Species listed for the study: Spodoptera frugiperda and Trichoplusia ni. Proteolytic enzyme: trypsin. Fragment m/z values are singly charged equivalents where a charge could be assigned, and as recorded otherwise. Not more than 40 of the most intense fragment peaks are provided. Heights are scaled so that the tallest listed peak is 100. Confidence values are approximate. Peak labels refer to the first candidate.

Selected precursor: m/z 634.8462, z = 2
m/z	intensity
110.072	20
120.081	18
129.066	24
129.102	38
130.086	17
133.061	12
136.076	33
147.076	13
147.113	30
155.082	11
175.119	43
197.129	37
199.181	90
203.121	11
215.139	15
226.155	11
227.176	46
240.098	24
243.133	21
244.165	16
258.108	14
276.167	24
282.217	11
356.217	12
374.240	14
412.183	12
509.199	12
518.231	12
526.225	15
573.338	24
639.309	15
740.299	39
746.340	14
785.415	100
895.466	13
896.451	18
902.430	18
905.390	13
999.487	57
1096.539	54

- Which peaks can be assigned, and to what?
  y(1) +K: 147.113
y(3) +NI: 374.240
y(5) +AQ: 573.338
y(7) +PD: 785.415
b(2) +LL: 227.176
b(3) +E: 356.217
y(1)-H2O: 129.102
y(1)-NH3: 130.086
y(8)-NH3: 896.451
a(2): 199.181
QPDA internal: 412.183
PDAQN internal: 526.225
PDAQNI internal: 639.309

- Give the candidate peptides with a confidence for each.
  LLEQPDAQNIK (99%)

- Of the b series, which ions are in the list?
  b2 and b3.

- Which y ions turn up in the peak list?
  y1, y3, y5 and y7.

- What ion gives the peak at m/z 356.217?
  That peak, m/z 356.217, is b(3): the first 3 residues (LLE), charge 1+.